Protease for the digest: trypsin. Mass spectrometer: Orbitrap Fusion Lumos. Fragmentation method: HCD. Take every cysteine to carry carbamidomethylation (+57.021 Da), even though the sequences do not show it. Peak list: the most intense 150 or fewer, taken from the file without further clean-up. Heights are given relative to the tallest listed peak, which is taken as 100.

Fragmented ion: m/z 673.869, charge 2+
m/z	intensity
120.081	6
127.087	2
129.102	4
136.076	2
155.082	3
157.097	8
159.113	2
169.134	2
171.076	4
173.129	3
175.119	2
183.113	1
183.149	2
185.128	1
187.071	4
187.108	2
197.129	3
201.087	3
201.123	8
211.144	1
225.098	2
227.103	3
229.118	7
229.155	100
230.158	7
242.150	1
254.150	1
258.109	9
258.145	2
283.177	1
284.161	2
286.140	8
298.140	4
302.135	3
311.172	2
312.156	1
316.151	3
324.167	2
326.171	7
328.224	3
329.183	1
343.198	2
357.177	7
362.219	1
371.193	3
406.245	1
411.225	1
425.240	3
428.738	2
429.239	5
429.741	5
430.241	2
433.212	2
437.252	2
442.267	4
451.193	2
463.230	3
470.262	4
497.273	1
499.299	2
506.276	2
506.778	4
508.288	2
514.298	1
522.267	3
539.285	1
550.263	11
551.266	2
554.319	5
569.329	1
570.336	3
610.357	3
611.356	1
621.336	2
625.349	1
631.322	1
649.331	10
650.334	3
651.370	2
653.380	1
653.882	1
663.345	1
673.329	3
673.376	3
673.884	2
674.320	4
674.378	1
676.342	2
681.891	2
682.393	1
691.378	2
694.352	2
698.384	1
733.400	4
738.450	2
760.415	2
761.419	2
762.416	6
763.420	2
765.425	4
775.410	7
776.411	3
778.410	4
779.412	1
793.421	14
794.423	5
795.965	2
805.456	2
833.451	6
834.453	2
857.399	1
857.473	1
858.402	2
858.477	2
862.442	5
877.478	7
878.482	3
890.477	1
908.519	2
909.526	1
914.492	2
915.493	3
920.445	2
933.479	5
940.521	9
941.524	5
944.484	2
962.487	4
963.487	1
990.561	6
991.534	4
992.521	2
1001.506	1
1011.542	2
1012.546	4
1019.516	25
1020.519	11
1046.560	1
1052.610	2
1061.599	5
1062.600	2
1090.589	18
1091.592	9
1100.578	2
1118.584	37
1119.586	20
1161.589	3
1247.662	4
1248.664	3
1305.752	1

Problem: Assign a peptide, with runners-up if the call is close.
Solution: VGEALVSHPEVPL (99%)

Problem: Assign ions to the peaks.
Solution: y2 (229.16); b11 (1118.58); b10 (1019.52); b11+i (1119.59); a11 (1090.59); b8 (793.42); b10+i (1020.52); internal GEA (258.11); a11+i (1091.59); b3 (286.14); internal EV-CO (201.12); b2 (157.10); y2+i (230.16); internal PEV (326.17); y8 (877.48); internal EV (229.12); b4 (357.18); b8-H2O (775.41); y9 (990.56); y5 (554.32); y10 (1061.60); b8+i (794.42); b5 (470.26); a2 (129.10); a5 (442.27); y12 (1247.66); a8 (765.43); internal GE (187.07); y7 (778.41); internal EA (201.09); internal GEAL (371.19); y8+i (878.48); y12+i (1248.66); internal HPEV (463.23); internal VP (197.13); internal PE (227.10); y3 (328.22); b8-H2O+i (776.41); a3 (258.15); internal SHPE (451.19); y10+i (1062.60); internal VSH (324.17); internal VS (187.11); internal VP-CO (169.13); internal SH (225.10); internal VS-CO (159.11); b11-H2O (1100.58); internal LVSH (437.25); y6 (691.38); internal AL (185.13); b6 (569.33); y7+i (779.41); y2-H2O (211.14); b10-H2O (1001.51); a4 (329.18); b9 (890.48)